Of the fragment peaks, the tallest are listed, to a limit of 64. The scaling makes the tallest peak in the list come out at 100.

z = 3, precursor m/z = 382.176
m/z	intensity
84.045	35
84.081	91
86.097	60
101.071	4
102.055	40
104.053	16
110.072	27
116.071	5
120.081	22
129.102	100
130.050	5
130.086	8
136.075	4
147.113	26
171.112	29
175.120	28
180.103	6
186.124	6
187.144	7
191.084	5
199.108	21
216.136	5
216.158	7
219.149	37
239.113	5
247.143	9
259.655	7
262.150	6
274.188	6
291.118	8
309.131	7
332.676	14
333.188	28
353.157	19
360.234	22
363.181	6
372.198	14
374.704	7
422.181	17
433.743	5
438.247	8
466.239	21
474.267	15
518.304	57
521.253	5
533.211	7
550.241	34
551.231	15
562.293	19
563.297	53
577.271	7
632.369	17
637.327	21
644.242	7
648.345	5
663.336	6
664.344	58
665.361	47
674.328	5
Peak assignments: 175.120 is y1 | 262.150 is y2 | 422.181 is y3 | 550.241 is y4 | 239.113 is b2 | 353.157 is b3 | 466.239 is b4 | 533.211 is y4-NH3 | 577.271 is b5-H2O | 438.247 is a4 | 84.045 is immonium E-H2O | 86.097 is immonium L/I | 101.071 is immonium Q | 102.055 is immonium E | 110.072 is immonium H
Proposed sequence: HTNLEQC[+57.0215]SR (confidence 0.99)
Modifications: carbamidomethylation on C7
Molecular formula: C44H73N17O17S
Backbone bonds with an ion: 7 of 8
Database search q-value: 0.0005
Protein: Apoptosis inhibitor 5 (A0A7M7Q944)
Stretches of unproven order: H1-T2

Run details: The sample under study is from Nasonia vitripennis. Peptides were generated by digestion with trypsin. MS instrument: Q Exactive HF.